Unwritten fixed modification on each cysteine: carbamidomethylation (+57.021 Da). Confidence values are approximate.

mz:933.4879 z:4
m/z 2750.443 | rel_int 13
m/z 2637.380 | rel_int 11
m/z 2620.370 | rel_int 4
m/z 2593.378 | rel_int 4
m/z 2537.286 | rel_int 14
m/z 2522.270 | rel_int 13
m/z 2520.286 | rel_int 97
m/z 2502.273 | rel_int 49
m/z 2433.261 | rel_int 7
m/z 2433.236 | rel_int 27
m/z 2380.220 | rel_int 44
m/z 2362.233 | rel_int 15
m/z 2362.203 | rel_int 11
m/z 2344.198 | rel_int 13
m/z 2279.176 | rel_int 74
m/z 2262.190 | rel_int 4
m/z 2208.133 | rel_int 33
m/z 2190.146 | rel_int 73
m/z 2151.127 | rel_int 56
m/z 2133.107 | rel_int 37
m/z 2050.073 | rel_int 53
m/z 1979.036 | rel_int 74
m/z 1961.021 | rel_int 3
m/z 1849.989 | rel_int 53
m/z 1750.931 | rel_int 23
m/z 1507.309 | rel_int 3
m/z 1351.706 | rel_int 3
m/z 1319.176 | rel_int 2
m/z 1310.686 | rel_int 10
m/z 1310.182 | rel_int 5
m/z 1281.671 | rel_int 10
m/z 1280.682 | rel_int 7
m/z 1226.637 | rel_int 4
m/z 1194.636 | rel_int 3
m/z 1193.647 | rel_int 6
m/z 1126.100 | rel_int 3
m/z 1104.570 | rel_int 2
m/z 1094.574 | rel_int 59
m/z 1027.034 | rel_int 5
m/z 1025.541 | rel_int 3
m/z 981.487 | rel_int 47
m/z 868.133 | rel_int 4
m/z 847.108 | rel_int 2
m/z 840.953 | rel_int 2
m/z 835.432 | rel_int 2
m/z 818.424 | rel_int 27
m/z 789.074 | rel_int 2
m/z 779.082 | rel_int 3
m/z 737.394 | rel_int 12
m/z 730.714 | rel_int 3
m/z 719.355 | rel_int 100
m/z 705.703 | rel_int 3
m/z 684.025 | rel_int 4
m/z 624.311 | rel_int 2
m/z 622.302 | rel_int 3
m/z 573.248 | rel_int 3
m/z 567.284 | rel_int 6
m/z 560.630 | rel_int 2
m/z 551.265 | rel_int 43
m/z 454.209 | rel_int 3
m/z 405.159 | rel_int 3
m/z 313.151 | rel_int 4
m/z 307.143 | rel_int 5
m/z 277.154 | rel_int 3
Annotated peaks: 307.143 is y2 +CK, 551.265 is y4 +PF, 622.302 is y5 +A, 719.355 is y6 +P, 818.424 is y7 +V, 981.487 is y8 +Y, 1094.574 is y9 +I, 1193.647 is y10 +V, 1280.682 is y11 +S, 1351.706 is y12 +A, 2537.286 is y24, 454.209 is b5, 567.284 is b6 +L, 624.311 is b7 +G, 737.394 is b8 +L, 1194.636 is b12, 560.630 is b16^3+, 1750.931 is b17 +A, 1849.989 is b18 +V, 1979.036 is b19 +E, 2050.073 is b20 +A, 1025.541 is b20^2+, 684.025 is b20^3+, 2151.127 is b21 +T, 2208.133 is b22 +G, 1104.570 is b22^2+, 2279.176 is b23 +A, 2380.220 is b24 +T, 2637.380 is b27 +ASV, 1319.176 is b27^2+, 2750.443 is b28 +I, 1961.021 is b19-18, 2133.107 is b21-18, 2190.146 is b22-18, 2262.190 is b23-17, 2362.203 is b24-18, 2433.261 is b25-18, 2520.286 is b26-18, 2620.370 is b27-17, 1310.182 is b27-18^2+, 1310.686 is b27-17^2+, 277.154 is int(IY), 405.159 is int(PFC), 573.248 is int(PAPFC)
Match: GGTTHLGLPVFNTVREAVEATGATASVIYVPAPFCK, probability 99%
Matched intensity: 86%
Bond coverage: 23 of 35
Observed mass: 3729.922 Da

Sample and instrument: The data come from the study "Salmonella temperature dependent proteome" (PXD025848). The biological material was derived from Salmonella enterica subsp. enterica serovar Typhimurium str. 14028S. Experimental condition: strain: 14028s (NCTC 12023); genotype: wild type; material: whole cell lysate; treatment: growth temperature 20 °C; medium: LB medium. The protein sample was treated with trypsin for digestion. Instrument: Q Exactive.